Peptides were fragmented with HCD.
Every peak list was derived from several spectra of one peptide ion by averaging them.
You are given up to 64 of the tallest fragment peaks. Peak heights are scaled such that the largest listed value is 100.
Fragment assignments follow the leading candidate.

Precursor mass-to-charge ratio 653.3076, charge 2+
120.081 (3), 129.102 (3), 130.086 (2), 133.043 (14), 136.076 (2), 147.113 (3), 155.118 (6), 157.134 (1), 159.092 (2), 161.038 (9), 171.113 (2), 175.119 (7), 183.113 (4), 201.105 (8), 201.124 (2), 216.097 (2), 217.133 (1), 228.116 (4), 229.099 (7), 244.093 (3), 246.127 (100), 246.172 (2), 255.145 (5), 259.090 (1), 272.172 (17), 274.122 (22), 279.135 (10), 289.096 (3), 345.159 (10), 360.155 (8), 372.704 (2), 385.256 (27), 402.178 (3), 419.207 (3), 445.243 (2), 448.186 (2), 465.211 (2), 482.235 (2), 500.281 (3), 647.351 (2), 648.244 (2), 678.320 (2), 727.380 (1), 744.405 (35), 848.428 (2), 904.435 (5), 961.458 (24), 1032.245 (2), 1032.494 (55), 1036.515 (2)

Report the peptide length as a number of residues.
Its length is 11 residues.

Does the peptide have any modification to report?
Yes. Mods: carbamidomethylation on C1 and carbamidomethylation on C5.

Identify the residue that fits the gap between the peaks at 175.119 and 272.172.
Taking the difference yields 97.053, in agreement with proline (P), residue mass 97.053.

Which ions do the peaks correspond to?
120.081 (imm(F)), 133.043 (a1), 175.119 (y1), 246.127 (a2), 255.145 (y2-NH3), 272.172 (y2), 274.122 (b2), 289.096 (internal AGC(+57.02)), 345.159 (b3), 360.155 (internal PFD), 372.704 (y6^2), 385.256 (y3), 402.178 (b4), 500.281 (y4), 647.351 (y5), 727.380 (y6-NH3), 744.405 (y6), 904.435 (y7), 961.458 (y8), 1032.494 (y9)

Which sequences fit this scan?
C(+57.02)IAGC(+57.02)PFDIPR (confidence 0.99)